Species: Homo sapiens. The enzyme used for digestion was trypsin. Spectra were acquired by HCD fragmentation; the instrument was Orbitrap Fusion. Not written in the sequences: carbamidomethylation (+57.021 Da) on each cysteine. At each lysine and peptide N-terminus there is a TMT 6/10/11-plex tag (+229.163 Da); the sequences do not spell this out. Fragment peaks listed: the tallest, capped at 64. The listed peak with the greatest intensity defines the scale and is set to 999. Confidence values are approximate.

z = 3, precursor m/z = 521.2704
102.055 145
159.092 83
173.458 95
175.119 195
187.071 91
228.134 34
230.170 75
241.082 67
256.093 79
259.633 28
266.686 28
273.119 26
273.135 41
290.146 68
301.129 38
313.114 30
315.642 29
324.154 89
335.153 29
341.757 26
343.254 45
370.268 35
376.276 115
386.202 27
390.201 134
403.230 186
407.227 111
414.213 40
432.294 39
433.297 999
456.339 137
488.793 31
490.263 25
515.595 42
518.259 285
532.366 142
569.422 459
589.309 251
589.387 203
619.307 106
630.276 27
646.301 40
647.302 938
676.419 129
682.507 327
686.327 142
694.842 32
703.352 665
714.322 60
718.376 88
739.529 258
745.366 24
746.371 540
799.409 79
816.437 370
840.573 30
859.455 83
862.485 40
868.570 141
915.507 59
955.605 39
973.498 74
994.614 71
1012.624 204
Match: CQEVINWLDR - 0.99
Modifications: only the fixed ones
Chemical formula: C65[13C]4H109N18[15N]O20S
Mass error: -1.8 ppm
Cleavages seen: 9 of 9
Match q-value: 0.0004
Protein match: Heat shock-related 70 kDa protein 2 (HSPA2, P54652)
Position in protein: 577-586
Species: Homo sapiens
Stretches of unproven order: none
Matched peaks:
imm E 102.055
imm W 159.092
y1 175.119
internal IN 228.134
tag ion 230.170
y2-17 273.119
internal NW-28 273.135
y2 290.146
internal NW 301.129
y3-17 386.202
b1 390.201
y3 403.230
internal INW 414.213
a2 490.263
precursor-17^3+ 515.595
b2 518.259
y4 589.309
a3 619.307
b3-17 630.276
b3 647.302
y5-17 686.327
y5 703.352
a4 718.376
b4 746.371
y6-17 799.409
y6 816.437
b5 859.455
y7 915.507
b6 973.498